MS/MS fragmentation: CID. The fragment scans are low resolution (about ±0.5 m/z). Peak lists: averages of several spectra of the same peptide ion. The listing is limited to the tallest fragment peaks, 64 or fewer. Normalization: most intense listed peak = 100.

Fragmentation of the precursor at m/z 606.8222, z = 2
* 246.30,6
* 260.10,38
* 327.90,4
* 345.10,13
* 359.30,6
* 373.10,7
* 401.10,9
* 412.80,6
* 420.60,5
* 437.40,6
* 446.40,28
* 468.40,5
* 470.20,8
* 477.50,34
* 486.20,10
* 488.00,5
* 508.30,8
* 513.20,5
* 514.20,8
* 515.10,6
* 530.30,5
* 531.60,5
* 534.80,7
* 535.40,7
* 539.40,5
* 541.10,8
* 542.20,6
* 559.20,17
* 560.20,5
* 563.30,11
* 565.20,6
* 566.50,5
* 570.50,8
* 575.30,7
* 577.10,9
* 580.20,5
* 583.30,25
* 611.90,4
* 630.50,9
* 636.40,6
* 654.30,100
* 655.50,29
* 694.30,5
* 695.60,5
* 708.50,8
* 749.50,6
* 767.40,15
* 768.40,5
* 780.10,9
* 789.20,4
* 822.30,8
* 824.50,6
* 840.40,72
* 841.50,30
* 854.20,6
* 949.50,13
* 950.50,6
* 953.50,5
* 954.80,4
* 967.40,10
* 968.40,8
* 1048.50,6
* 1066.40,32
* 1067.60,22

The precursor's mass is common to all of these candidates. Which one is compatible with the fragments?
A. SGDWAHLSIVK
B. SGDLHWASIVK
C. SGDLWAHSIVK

C, sequence SGDLWAHSIVK.

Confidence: high
Interpreted peaks:
246.30: y2+
359.30: y3+
446.40: y4+
583.30: y5+
654.30: y6+
840.40: y7+
953.50: y8+
477.50: y8++
534.80: y9++
563.30: y10++
260.10: b3+
373.10: b4+
559.20: b5+
767.40: b7+
854.20: b8+
967.40: b9+
1066.40: b10+
565.20: y5-H2O+
636.40: y6-H2O+
822.30: y7-H2O+
541.10: b5-H2O+
949.50: b9-H2O+
1048.50: b10-H2O+
345.10: a4+
560.20: b5+ M+1
768.40: b7+ M+1
841.50: y7+ M+1
950.50: b9-H2O+ M+1
968.40: b9+ M+1
1067.60: b10+ M+1